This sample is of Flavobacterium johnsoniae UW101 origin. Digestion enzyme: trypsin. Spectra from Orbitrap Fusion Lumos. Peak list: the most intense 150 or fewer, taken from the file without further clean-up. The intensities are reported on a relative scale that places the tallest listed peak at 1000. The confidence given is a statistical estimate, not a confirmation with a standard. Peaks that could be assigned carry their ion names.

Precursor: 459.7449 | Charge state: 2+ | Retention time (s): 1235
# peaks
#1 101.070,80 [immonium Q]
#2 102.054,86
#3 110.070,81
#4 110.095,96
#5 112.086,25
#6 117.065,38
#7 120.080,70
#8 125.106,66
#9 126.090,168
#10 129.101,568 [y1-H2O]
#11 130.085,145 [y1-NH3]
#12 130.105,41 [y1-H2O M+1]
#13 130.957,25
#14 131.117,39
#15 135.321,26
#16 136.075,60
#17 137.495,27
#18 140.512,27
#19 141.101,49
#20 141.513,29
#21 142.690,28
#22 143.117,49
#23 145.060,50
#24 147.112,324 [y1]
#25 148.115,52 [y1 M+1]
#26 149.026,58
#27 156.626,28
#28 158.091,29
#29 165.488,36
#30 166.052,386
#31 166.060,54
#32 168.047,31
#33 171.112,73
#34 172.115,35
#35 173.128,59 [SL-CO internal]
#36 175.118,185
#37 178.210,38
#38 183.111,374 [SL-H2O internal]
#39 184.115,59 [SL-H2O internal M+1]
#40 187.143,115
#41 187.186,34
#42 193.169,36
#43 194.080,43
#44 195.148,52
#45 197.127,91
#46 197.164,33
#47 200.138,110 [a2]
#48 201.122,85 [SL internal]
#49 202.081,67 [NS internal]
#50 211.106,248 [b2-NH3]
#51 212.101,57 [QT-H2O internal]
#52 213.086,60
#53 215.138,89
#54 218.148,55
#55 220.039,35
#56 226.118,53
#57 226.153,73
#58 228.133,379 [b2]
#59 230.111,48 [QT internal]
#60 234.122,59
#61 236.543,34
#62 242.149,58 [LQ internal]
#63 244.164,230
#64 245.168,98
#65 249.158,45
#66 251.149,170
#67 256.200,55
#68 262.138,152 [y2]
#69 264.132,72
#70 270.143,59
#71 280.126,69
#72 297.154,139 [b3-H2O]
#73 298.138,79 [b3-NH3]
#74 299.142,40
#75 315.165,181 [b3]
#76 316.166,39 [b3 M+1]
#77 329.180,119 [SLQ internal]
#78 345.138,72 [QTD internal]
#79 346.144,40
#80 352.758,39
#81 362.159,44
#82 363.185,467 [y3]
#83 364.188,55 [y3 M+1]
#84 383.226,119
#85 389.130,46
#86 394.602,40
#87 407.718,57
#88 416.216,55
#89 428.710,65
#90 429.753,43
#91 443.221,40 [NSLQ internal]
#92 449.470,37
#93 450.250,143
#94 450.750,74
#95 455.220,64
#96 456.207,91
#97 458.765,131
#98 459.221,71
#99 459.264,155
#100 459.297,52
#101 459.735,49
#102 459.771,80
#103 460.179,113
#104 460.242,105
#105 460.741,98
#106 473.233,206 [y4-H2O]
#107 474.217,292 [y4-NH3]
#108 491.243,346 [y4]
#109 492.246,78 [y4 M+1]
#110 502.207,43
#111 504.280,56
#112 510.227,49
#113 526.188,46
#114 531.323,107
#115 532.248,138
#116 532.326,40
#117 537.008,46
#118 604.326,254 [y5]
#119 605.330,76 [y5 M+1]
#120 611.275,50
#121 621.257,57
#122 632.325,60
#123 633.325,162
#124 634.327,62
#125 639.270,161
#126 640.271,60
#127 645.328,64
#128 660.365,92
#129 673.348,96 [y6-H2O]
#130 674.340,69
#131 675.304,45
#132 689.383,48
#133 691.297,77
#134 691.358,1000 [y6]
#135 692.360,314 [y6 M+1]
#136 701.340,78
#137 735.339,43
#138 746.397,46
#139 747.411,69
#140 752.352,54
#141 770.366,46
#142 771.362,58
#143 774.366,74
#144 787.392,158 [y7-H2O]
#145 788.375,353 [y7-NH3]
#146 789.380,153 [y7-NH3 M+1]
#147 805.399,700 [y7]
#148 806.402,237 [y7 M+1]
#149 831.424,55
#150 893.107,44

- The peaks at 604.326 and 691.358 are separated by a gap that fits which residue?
  Spacing 87.032 -> serine (S), residue mass 87.032.

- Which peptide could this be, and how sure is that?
  LNSLQTDK (99%)

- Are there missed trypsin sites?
  Zero missed sites.

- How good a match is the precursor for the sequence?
  Error -7.1 ppm vs. calculated m/z 459.7482.

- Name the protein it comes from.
  DUF4836 family protein (Fjoh_0954, A5FLD8), residues 596 to 603.